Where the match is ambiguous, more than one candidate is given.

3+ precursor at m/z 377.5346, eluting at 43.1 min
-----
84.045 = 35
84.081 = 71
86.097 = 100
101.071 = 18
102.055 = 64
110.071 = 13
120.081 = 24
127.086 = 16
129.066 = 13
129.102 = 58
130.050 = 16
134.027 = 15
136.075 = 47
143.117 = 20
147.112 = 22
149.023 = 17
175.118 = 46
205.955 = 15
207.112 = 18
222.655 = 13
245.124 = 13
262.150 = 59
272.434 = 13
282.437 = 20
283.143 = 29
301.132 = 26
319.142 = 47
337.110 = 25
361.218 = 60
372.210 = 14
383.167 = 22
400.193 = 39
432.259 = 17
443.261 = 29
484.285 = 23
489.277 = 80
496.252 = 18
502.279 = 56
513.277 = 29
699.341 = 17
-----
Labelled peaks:
- y1 +R, 175.118
- y2 +S, 262.150
- y3 +V, 361.218
- y4 +A, 432.259
- y5 +G, 489.277
- b3 +QRD, 400.193
- b4 +L, 513.277
- b6 +EG, 699.341
- y2-NH3, 245.124
- b3-NH3, 383.167
- b4-NH3, 496.252
- a1, 101.071
- internal-GA, 129.066
- immonium E-H2O, 84.045
- immonium L/I, 86.097
- immonium E, 102.055
Proposed sequence: QRDLEGAVSR, probability 99%
Modified residues: none; Chemical formula: C45H79N17O17; Error: -1.8 ppm; Explained intensity: 49%; Cleavages seen: 7 of 9; Order not fixed by the main ion series: Q1-D3

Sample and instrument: Species in the dataset: Homo sapiens and Mus musculus. Protease for the digest: trypsin. Mass spectrometer used: Q Exactive.